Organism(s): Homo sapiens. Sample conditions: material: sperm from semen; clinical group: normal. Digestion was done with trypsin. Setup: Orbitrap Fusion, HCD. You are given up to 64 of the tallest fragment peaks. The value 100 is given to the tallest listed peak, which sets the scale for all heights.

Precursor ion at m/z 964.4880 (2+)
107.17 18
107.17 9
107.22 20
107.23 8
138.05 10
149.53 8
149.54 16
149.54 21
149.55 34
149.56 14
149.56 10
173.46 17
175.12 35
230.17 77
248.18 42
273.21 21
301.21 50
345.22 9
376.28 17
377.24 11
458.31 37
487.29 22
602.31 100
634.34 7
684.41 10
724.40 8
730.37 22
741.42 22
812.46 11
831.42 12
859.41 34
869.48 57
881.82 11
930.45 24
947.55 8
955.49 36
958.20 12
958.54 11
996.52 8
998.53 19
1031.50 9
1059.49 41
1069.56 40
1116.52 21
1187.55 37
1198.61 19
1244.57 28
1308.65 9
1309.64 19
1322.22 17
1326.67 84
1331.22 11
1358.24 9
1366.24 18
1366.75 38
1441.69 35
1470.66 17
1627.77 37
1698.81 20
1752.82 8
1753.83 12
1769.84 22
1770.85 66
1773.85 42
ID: (+229.16)-AWDQEAEGAGPELGLR
Posterior probability: 99%
Elemental formula: C81[13C]4H131N22[15N]O28
Matched intensity: 63%
Cleavages seen: 13 of 15
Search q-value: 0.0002
From protein: Aldehyde dehydrogenase family 16 member A1 (ALDH16A1, Q8IZ83)
Residues: 774-789
Protein's organism: Homo sapiens
Order taken from the database: P11-E12, G14-L15
What each peak is:
107.17 18 none
107.17 9 none
107.22 20 none
107.23 8 none
138.05 10 none
149.53 8 none
149.54 16 none
149.54 21 none
149.55 34 none
149.56 14 none
149.56 10 none
173.46 17 none
175.12 35 y1
230.17 77 intact tag
248.18 42 none
273.21 21 a1
301.21 50 b1
345.22 9 y3
376.28 17 none
377.24 11 none
458.31 37 y4
487.29 22 b2
602.31 100 b3
634.34 7 none
684.41 10 y6
724.40 8 y7-NH3
730.37 22 b4
741.42 22 y7
812.46 11 y8
831.42 12 a5
859.41 34 b5
869.48 57 y9
881.82 11 none
930.45 24 b6
947.55 8 none
955.49 36 precursor-H2O^2+
958.20 12 none
958.54 11 none
996.52 8 none
998.53 19 y10
1031.50 9 a7
1059.49 41 b7
1069.56 40 y11
1116.52 21 b8
1187.55 37 b9
1198.61 19 y12
1244.57 28 b10
1308.65 9 y13-H2O
1309.64 19 y13-NH3
1322.22 17 none
1326.67 84 y13
1331.22 11 none
1358.24 9 none
1366.24 18 none
1366.75 38 none
1441.69 35 y14
1470.66 17 b12
1627.77 37 y15
1698.81 20 none
1752.82 8 none
1753.83 12 none
1769.84 22 none
1770.85 66 none
1773.85 42 none